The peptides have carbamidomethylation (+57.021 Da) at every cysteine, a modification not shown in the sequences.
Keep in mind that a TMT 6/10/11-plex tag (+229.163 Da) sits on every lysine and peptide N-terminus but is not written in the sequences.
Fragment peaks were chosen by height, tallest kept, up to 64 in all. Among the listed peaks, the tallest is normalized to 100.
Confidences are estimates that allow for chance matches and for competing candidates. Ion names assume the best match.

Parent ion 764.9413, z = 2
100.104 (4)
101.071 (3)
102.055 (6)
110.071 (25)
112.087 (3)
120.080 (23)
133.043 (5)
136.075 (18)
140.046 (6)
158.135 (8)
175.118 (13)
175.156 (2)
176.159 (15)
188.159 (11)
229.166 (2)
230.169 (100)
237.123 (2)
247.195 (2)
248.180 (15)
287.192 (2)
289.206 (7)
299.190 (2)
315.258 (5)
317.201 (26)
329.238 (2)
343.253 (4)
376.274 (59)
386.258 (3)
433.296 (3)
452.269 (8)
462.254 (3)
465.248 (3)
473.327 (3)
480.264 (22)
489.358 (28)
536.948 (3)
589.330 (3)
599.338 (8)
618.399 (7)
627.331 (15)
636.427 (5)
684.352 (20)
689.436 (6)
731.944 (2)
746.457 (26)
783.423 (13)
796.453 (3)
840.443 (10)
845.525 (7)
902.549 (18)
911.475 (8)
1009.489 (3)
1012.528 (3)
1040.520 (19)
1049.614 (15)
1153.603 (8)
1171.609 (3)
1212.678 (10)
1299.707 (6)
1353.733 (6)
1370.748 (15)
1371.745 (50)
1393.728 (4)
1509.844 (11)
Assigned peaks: y1 +K 376.274, y2 +L 489.358, y3 +E 618.399, y4 +A 689.436, y5 +G 746.457, y6 +V 845.525, y7 +G 902.549, y8 +F 1049.614, y9 +Y 1212.678, b1 +S 317.201, b2 +Y 480.264, b3 +F 627.331, b4 +G 684.352, b5 +V 783.423, b6 +G 840.443, b7 +A 911.475, b8 +E 1040.520, b9 +L 1153.603, b2-18 462.254, a1 289.206, a2 452.269, a3 599.338, a8 1012.528, immonium E 102.055, immonium F 120.080, immonium Y 136.075, whole tag 230.169
Putative peptide: SYFGVGAELK (confidence 0.99)
Mass error: -1.5 ppm | Share of listed intensity explained: 66% | Bonds covered: 9 of 9 | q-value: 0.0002 | Neutral mass: 1527.868 Da

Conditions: Sampled organism(s): Nematostella vectensis. Recorded for this sample: material: decellularized mesoglea (extracellular matrix). The protease used was trypsin. The data come from Q Exactive.